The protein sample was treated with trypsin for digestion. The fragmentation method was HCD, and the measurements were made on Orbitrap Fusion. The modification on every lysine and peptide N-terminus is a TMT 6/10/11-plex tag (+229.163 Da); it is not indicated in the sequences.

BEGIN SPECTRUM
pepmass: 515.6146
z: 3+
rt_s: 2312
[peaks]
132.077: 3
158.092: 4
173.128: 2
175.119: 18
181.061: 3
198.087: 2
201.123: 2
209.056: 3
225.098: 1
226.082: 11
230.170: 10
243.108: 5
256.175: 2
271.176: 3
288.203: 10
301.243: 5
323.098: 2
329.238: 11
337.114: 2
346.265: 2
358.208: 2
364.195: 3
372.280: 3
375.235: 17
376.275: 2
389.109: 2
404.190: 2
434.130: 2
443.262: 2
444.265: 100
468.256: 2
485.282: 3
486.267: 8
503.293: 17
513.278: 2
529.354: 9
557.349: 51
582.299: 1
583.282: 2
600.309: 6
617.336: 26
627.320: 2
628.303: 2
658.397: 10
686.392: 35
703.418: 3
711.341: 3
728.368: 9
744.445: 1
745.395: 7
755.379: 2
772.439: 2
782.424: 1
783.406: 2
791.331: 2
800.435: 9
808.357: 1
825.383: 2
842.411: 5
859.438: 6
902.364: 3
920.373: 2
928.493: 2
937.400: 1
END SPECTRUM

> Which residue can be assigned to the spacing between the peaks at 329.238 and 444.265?
That is a gap of 115.027, so it matches aspartate (D) (residue mass 115.027).

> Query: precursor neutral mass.
1543.822 Da, obtained as 3 × (m/z − 1.00728).

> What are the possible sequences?
VDLENQNQSLR
Match confidence: 0.99

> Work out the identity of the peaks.
175.119,y1
288.203,y2
375.235,y3
503.293,y4
617.336,y5
745.395,y6
859.438,y7
329.238,b1
444.265,b2
557.349,b3
686.392,b4
800.435,b5
928.493,b6
158.092,y1-NH3
271.176,y2-NH3
358.208,y3-NH3
485.282,y4-H2O
486.267,y4-NH3
600.309,y5-NH3
728.368,y6-NH3
364.195,y6-H2O 2+
842.411,y7-NH3
782.424,b5-H2O
783.406,b5-NH3
301.243,a1
529.354,a3
658.397,a4
772.439,a5
173.128,internal SL-CO
201.123,internal SL
243.108,internal NQ
230.170,cleaved tag

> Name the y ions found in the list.
y1, y2, y3, y4, y5, y6 and y7.